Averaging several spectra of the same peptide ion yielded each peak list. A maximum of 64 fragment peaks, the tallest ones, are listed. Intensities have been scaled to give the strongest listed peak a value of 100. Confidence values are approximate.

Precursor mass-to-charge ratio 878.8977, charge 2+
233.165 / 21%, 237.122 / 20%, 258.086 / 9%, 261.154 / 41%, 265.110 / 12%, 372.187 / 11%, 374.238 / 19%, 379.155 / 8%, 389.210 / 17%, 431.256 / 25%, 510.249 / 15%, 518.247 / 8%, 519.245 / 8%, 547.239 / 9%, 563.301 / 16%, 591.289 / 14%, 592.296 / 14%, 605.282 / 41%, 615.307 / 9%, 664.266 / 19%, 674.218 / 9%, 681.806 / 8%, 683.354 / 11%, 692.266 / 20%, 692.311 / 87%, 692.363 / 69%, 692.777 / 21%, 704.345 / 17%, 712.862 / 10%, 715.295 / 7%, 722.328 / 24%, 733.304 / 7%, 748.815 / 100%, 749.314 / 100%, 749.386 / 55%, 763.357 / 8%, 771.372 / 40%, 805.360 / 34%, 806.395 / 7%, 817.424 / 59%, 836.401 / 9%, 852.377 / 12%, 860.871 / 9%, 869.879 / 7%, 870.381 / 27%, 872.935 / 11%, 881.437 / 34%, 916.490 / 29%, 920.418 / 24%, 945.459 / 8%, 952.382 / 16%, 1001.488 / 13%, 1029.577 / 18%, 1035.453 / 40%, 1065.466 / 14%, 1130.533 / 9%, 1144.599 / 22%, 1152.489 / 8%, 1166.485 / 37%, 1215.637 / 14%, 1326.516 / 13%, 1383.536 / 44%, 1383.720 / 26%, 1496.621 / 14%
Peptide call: FLIGC[Carbamidomethyl]MDDLSSEQNK (99%)
Mods: carbamidomethylation on C5
Intensity explained: 57%
Cleavages seen: 13 of 14
Peak annotations: a2+ 233.165, b2+ 261.154, y3-NH3+ 372.187, b3+ 374.238, y3+ 389.210, b4+ 431.256, y4+ 518.247, a5+ 563.301, b5+ 591.289, y5+ 605.282, y12++ 692.266, y6+ 692.311, y12++ isotope 692.777, b6+ 722.328, y13++ 748.815, y13++ isotope 749.314, y14++ 805.360, p-H2O++ 869.879, p-NH3++ 870.381, y8+ 920.418, b8+ 952.382, y9+ 1035.453, b9+ 1065.466, b10+ 1152.489, y10+ 1166.485, y11+ 1326.516, y12+ 1383.536, b13+ 1496.621

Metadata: The sample was sourced from Zea mays. Method used for fragmentation: CID.